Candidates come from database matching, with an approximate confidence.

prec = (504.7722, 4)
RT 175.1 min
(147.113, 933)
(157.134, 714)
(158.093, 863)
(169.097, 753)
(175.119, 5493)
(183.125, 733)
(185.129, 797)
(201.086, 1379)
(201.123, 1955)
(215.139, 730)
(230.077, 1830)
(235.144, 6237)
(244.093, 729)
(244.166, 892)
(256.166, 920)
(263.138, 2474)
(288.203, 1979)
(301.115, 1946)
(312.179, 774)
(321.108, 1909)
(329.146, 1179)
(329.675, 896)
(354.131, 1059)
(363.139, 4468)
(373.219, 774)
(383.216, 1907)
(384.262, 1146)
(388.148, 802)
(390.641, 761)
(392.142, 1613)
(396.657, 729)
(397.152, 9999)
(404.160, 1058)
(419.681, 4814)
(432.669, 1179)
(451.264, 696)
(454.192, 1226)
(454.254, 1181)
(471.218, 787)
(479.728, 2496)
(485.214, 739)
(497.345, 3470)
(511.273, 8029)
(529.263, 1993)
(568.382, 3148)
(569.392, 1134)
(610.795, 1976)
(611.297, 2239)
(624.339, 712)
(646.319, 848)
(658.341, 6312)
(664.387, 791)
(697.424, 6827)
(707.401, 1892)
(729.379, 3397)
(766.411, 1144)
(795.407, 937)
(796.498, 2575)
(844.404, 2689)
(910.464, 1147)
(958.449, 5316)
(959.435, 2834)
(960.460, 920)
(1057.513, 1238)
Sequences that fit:
1) KLAALAEVYVNDAFGAAHR | 0.99
Molecular formula: C91H142N26O26 | Monoisotopic mass: 2015.0589 Da | Precursor error: +0.4 ppm | Cleavages seen: 15 of 18 | Precursor neutral mass: 2015.060 Da
Assignments:
(147.113, 933) = ?
(157.134, 714) = internal-LA-CO
(158.093, 863) = y1-NH3
(169.097, 753) = ?
(175.119, 5493) = y1
(183.125, 733) = ?
(185.129, 797) = internal-LA
(201.086, 1379) = internal-AE
(201.123, 1955) = ?
(215.139, 730) = ?
(230.077, 1830) = internal-ND
(235.144, 6237) = internal-VY-CO
(244.093, 729) = ?
(244.166, 892) = ?
(256.166, 920) = internal-LAA
(263.138, 2474) = internal-VY
(288.203, 1979) = ?
(301.115, 1946) = internal-NDA
(312.179, 774) = y2
(321.108, 1909) = ?
(329.146, 1179) = internal-VND
(329.675, 896) = y6++
(354.131, 1059) = ?
(363.139, 4468) = ?
(373.219, 774) = ?
(383.216, 1907) = y3
(384.262, 1146) = b4
(388.148, 802) = ?
(390.641, 761) = ?
(392.142, 1613) = ?
(396.657, 729) = ?
(397.152, 9999) = ?
(404.160, 1058) = ?
(419.681, 4814) = ?
(432.669, 1179) = ?
(451.264, 696) = ?
(454.192, 1226) = ?
(454.254, 1181) = y4
(471.218, 787) = y9-NH3++
(479.728, 2496) = y9++
(485.214, 739) = ?
(497.345, 3470) = b5
(511.273, 8029) = y5
(529.263, 1993) = y10++
(568.382, 3148) = b6
(569.392, 1134) = b6 isotope
(610.795, 1976) = y11++
(611.297, 2239) = y11++ isotope
(624.339, 712) = ?
(646.319, 848) = ?
(658.341, 6312) = y6
(664.387, 791) = ?
(697.424, 6827) = b7
(707.401, 1892) = ?
(729.379, 3397) = y7
(766.411, 1144) = ?
(795.407, 937) = ?
(796.498, 2575) = b8
(844.404, 2689) = y8
(910.464, 1147) = ?
(958.449, 5316) = y9
(959.435, 2834) = ?
(960.460, 920) = ?
(1057.513, 1238) = y10

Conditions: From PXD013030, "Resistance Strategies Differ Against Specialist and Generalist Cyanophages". The sample: organism: Synechococcus; treatment: cyanophage infection. Protein digestion was performed with trypsin. Instrument: Q Exactive; fragmentation: HCD.